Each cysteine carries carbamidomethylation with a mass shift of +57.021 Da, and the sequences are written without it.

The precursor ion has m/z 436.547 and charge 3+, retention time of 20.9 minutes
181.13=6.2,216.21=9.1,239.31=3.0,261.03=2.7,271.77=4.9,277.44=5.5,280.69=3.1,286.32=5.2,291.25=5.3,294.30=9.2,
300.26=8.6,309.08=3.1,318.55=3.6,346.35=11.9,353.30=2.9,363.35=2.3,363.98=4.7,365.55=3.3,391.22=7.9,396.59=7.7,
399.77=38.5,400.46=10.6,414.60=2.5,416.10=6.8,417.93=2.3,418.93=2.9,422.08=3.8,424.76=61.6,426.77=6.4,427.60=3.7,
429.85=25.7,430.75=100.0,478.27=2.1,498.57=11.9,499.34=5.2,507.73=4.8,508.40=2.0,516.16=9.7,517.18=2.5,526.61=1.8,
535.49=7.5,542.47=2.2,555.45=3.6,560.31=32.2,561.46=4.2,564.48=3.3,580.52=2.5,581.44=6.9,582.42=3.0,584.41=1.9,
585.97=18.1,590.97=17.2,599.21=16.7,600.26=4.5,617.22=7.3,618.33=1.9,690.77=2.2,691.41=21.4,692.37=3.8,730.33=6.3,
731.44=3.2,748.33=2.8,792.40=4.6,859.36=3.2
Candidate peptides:
* HTNYTMEHIR[+6.0201], 0.50
* HTNYTMEHLR[+6.0201], 0.50
I/L variants: identical fragment masses.
Observed mass: 1306.619 Da
Assignments (best match): {"y1": 181.13, "y2": 294.30, "y3^2": 216.21, "y4": 560.31, "y5": 691.41, "y5^2": 346.35, "y6": 792.40, "y7^2": 478.27, "y9^2": 585.97, "b4": 516.16, "b5": 617.22, "b5^2": 309.08, "b6": 748.33, "b8^2": 507.73, "b5-H2O": 599.21, "b5-H2O^2": 300.26, "b6-H2O": 730.33, "b7-H2O": 859.36, "precursor-H2O^3": 430.75, "b4+i": 517.18, "y4+i": 561.46, "b5+i": 618.33, "y5+i": 692.37, "b6-H2O+i": 731.44}

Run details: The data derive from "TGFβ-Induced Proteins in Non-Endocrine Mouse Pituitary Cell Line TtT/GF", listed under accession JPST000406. organism=Mus musculus. Sample details: strain: TtT/GF; material: cultured cells; silac mix: vehicle (light) and SB431542 TGFβ receptor I inhibitor (heavy); fraction: fraction 15. The digestion used trypsin. The spectra were recorded on LTQ Orbitrap. Fragment tolerance: 0.5 m/z.